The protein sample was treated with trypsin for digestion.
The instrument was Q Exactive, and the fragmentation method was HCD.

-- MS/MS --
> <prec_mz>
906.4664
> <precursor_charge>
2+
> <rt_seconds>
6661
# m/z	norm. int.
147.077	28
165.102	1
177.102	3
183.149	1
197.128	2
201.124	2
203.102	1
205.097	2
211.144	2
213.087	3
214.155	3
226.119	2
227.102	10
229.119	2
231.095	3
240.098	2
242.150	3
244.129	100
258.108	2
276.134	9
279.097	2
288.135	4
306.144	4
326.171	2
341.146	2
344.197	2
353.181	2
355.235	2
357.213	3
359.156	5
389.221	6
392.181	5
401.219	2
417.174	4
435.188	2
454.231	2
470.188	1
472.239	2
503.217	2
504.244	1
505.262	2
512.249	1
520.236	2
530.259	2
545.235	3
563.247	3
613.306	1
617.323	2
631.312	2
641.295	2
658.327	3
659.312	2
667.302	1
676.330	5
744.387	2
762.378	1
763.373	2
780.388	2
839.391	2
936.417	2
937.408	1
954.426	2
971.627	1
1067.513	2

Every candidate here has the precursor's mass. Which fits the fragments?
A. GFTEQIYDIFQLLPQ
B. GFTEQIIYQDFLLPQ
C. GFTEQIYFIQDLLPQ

Candidate A.

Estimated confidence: 0.99
Fragment annotation: y_2 244.13, y_1 147.08, y_2-NH3 227.10, int. FQ 276.13, int. IFQ 389.22, int. TEQ 359.16, b_6 676.33, int. IYD 392.18, b_3-H2O 288.14, b_4-H2O 417.17, b_3 306.14, b_5-H2O 545.24, int. QI 242.15, a_2 177.10, int. QI-CO 214.16, b_6-H2O 658.33, y_3 357.21, b_5 563.25, int. QIYD 520.24, b_8-H2O 936.42, b_9 1067.51, int. DI 229.12, int. EQ 258.11, int. TEQ-H2O 341.15, b_6-NH3 659.31, int. EQ-H2O 240.10, b_8 954.43, int. TEQI 472.24, b_4 435.19, int. LP 211.14, y_2-H2O 226.12, b_7 839.39, b_2 205.10, int. DI-CO 201.12, int. YD 279.10, int. QLL 355.24, int. DIFQ 504.24, int. LP-CO 183.15